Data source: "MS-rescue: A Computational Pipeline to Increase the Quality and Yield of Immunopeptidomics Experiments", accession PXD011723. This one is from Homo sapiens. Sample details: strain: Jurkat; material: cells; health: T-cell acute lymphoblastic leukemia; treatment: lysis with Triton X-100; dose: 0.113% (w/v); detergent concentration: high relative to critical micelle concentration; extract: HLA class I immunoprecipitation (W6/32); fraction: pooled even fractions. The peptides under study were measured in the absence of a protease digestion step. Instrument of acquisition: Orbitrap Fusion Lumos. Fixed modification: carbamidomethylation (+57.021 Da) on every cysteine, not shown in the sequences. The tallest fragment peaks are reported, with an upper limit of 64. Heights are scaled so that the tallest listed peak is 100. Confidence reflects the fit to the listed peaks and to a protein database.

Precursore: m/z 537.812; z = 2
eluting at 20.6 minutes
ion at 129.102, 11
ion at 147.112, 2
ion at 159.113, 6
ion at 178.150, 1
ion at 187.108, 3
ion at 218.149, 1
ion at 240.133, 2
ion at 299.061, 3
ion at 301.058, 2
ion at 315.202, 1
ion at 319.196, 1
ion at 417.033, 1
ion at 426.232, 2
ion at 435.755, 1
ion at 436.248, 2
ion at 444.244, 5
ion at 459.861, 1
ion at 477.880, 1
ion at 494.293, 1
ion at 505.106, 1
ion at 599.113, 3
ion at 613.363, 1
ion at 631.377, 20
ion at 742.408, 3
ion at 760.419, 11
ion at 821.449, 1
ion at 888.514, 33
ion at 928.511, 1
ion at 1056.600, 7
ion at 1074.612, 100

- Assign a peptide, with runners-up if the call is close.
  SVKEPSKTAK
Reliability: very high, 99%

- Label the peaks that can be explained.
  y1-18	129.10
y1	147.11
a2	159.11
b2	187.11
y2	218.15
b3	315.20
y3	319.20
b4-18	426.23
y8-18^2	435.76
y8-17^2	436.25
b4	444.24
y9^2	494.29
y6-18	613.36
y6	631.38
y7-18	742.41
y7	760.42
y8	888.51
b9	928.51
parent	1074.61

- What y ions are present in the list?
  y1, y2, y3, y6, y7, y8 and y9.

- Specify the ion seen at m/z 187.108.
  m/z 187.108 represents b2, namely the first 2 residues (SV), charge 1+.

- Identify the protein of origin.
  Centrosomal protein of 78 kDa (CEP78, Q5JTW2), residues 327 to 336.

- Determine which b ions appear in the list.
  b2, b3, b4 and b9.